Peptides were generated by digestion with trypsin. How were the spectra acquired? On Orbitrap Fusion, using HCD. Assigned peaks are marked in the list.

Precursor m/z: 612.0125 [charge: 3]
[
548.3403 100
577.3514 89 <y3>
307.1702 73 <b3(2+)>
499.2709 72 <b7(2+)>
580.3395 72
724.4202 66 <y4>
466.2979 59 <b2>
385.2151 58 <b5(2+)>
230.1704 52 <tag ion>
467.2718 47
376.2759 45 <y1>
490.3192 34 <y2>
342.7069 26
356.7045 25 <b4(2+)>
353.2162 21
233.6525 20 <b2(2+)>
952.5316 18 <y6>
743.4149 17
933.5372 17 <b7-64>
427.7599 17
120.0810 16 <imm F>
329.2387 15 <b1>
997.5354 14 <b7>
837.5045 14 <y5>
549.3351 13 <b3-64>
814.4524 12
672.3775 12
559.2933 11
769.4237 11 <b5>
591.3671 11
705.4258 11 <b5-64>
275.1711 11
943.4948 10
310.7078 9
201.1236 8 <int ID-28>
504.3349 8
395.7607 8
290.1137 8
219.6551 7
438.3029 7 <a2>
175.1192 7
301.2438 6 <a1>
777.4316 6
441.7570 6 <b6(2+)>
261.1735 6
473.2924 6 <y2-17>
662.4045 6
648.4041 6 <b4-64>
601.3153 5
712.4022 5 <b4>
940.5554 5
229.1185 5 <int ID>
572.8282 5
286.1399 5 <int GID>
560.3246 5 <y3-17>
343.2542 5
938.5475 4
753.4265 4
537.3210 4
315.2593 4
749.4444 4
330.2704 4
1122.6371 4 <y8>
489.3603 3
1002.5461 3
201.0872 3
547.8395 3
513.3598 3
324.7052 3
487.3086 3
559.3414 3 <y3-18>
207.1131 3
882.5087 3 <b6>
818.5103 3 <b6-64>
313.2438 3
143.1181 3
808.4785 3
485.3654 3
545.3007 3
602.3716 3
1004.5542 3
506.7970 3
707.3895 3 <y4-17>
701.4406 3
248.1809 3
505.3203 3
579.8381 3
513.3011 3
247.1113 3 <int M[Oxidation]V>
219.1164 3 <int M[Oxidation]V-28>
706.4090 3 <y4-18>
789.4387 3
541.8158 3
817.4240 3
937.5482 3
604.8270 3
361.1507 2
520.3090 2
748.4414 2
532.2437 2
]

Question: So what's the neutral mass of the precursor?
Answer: 1833.016 Da, i.e. (m/z − 1.00728) × 3.

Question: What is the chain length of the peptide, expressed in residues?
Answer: Its length is 12 residues.

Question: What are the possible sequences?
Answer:
#1 [TMT6plex]-VHM[Oxidation]VGIDIFSNK[TMT6plex] (prob. 99%)